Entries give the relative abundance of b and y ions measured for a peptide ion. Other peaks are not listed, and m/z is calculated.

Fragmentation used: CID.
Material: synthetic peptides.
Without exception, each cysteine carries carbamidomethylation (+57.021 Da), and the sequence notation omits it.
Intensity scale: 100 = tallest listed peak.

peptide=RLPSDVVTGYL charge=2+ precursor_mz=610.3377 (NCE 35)
270.192 <2> "b2", 295.165 <5> "y2", 352.187 <3> "y3", 434.748 <2> "b8(2+)", 453.234 <13> "y4", 454.277 <13> "b4",
463.259 <5> "b9(2+)", 544.790 <100> "b10(2+)", 552.303 <6> "y5", 569.304 <2> "b5", 668.373 <6> "b6", 767.441 <20> "b7",
868.489 <10> "b8", 925.510 <19> "b9", 950.483 <3> "y9", 1088.573 <4> "b10"

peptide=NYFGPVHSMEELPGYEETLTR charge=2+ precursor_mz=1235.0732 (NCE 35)
425.182 <1> "b3", 490.298 <4> "y4", 619.341 <5> "y5", 678.325 <1> "b6", 748.384 <5> "y6", 815.383 <9> "b7",
896.415 <10> "y15(2+)", 902.416 <5> "b8", 911.447 <2> "y7", 968.468 <7> "y8", 994.475 <8> "y17(2+)", 1022.986 <23> "y18(2+)",
1033.456 <4> "b9", 1065.521 <100> "y9", 1096.520 <29> "y19(2+)", 1162.499 <8> "b10", 1178.052 <4> "y20(2+)", 1178.605 <29> "y10",
1291.541 <16> "b11", 1307.648 <15> "y11", 1404.625 <41> "b12", 1436.690 <13> "y12", 1501.678 <2> "b13", 1567.731 <18> "y13",
1654.763 <38> "y14", 1721.763 <3> "b15", 1791.822 <22> "y15", 1850.805 <3> "b16", 1890.890 <2> "y16", 1979.848 <2> "b17",
1987.943 <2> "y17"

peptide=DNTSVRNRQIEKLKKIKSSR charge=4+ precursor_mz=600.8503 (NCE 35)
175.119 <4> "y1", 230.077 <4> "b2", 295.685 <5> "y5(2+)", 331.125 <4> "b3", 349.183 <22> "y3", 359.732 <22> "y6(2+)",
423.780 <7> "y7(2+)", 472.239 <11> "b8(2+)", 477.278 <64> "y4", 480.322 <5> "y8(2+)", 481.255 <4> "b12(3+)", 517.225 <5> "b5",
536.268 <11> "b9(2+)", 538.677 <4> "y13(3+)", 544.369 <15> "y9(2+)", 561.648 <78> "b14(3+)", 576.692 <18> "y14(3+)", 590.362 <84> "y5",
592.810 <44> "b10(2+)", 604.346 <4> "b15(3+)", 608.890 <2> "y10(2+)", 628.725 <2> "y15(3+)", 642.041 <62> "b16(3+)", 657.331 <22> "b11(2+)",
661.748 <4> "y16(3+)", 665.432 <7> "y11(2+)", 673.326 <7> "b6", 684.739 <13> "b17(3+)", 690.759 <9> "y17(3+)", 713.750 <11> "b18(3+)",
718.457 <56> "y6", 721.379 <38> "b12(2+)", 724.441 <7> "y18(3+)", 729.462 <11> "y12(2+)", 742.761 <11> "b19(3+)", 762.456 <4> "y19(3+)",
777.921 <25> "b13(2+)", 787.369 <4> "b7", 841.968 <100> "b14(2+)", 846.552 <5> "y7", 906.016 <20> "b15(2+)", 962.558 <2> "b16(2+)"

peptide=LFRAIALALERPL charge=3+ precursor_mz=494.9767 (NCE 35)
229.155 <10> "y2", 314.195 <35> "y5(2+)", 336.713 <3> "b6(2+)", 349.713 <24> "y6(2+)", 385.256 <20> "y3", 393.255 <23> "b7(2+)",
406.255 <14> "y7(2+)", 417.261 <3> "b3", 428.774 <50> "b8(2+)", 441.774 <2> "y8(2+)", 485.316 <39> "b9(2+)", 514.298 <100> "y4",
549.837 <12> "b10(2+)", 601.382 <4> "b5", 611.885 <1> "y11(2+)", 627.382 <92> "y5", 672.419 <16> "b6", 676.414 <5> "b12(2+)",
685.419 <1> "y12(2+)", 698.420 <26> "y6", 785.503 <19> "b7", 811.504 <1> "y7", 856.540 <35> "b8"

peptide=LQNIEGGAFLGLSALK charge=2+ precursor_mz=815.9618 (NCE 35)
242.150 <6> "b2", 260.197 <1> "y2", 331.234 <4> "y3", 356.193 <17> "b3", 418.266 <17> "y4", 424.766 <2> "y8(2+)",
469.277 <18> "b4", 531.350 <7> "y5", 588.372 <37> "y6", 598.320 <16> "b5", 638.369 <4> "y13(2+)", 655.341 <5> "b6",
695.390 <7> "y14(2+)", 701.456 <18> "y7", 712.362 <3> "b7", 759.420 <3> "y15(2+)", 783.400 <9> "b8", 848.524 <30> "y8",
919.561 <10> "y9", 930.468 <6> "b9", 976.583 <21> "y10", 1033.604 <81> "y11", 1043.552 <15> "b10", 1100.573 <4> "b11",
1162.647 <100> "y12", 1213.658 <11> "b12", 1275.731 <15> "y13", 1300.690 <5> "b13", 1371.727 <3> "b14", 1389.774 <37> "y14",
1484.811 <6> "b15"